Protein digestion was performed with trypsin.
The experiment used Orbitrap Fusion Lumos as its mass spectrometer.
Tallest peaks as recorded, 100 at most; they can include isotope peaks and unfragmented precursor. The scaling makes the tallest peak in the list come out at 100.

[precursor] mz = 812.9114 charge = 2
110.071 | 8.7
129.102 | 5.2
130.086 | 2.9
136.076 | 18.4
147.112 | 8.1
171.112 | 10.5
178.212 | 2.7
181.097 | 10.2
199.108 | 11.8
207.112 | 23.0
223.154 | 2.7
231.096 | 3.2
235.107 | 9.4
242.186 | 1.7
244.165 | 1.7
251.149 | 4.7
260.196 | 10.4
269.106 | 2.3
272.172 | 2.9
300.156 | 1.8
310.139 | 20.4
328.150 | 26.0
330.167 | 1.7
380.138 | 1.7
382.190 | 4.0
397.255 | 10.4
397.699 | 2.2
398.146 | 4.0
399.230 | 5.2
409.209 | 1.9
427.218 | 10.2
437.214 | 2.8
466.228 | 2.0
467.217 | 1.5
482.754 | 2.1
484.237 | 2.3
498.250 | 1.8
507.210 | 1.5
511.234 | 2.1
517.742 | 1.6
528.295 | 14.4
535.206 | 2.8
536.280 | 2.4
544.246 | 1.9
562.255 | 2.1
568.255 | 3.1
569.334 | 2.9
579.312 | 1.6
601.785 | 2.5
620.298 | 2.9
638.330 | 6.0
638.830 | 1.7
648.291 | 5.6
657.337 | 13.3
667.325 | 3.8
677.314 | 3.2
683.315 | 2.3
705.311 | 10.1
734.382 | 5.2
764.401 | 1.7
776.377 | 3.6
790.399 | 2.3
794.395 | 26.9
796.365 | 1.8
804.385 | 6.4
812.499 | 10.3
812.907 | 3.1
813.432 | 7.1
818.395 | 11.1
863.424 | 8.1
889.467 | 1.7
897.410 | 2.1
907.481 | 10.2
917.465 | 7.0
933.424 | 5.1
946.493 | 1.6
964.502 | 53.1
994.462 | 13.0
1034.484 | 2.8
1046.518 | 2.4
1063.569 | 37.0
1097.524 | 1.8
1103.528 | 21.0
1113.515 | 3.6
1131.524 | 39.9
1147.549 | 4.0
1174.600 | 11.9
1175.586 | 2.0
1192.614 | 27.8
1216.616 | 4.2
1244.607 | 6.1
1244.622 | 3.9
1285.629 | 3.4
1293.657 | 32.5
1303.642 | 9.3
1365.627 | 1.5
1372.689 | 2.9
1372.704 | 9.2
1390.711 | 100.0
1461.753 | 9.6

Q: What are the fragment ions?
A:
mz,ion
147.112,y1
260.196,y2
397.255,y3
528.295,y4
657.337,y5
794.395,y6
907.481,y7
964.502,y8
482.754,y8 2+
1063.569,y9
1192.614,y10
1293.657,y11
1390.711,y12
1461.753,y13
235.107,b2
562.255,b5
1097.524,b10
1365.627,b12
683.315,b12 2+
129.102,y1-H2O
130.086,y1-NH3
242.186,y2-H2O
889.467,y7-H2O
946.493,y8-H2O
1174.600,y10-H2O
1175.586,y10-NH3
638.330,y11-H2O 2+
1372.704,y12-H2O
207.112,a2
812.907,parent 2+
171.112,internal-GL
181.097,internal-PT-H2O
199.108,internal-PT
223.154,internal-LH-CO
231.096,internal-TE
251.149,internal-LH
269.106,internal-MH
310.139,internal-PTE-H2O
328.150,internal-PTE
330.167,internal-TEV
380.138,internal-HEM-H2O
382.190,internal-MHI
398.146,internal-HEM
427.218,internal-PTEV
437.214,internal-GLHE
484.237,internal-PTEVG
511.234,internal-LHEM
535.206,internal-HEMH
110.071,H immonium
136.076,Y immonium
638.830,y11-H2O 2+ isotope

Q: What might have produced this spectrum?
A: YAPTEVGLHEMHIK
Conf.: 99%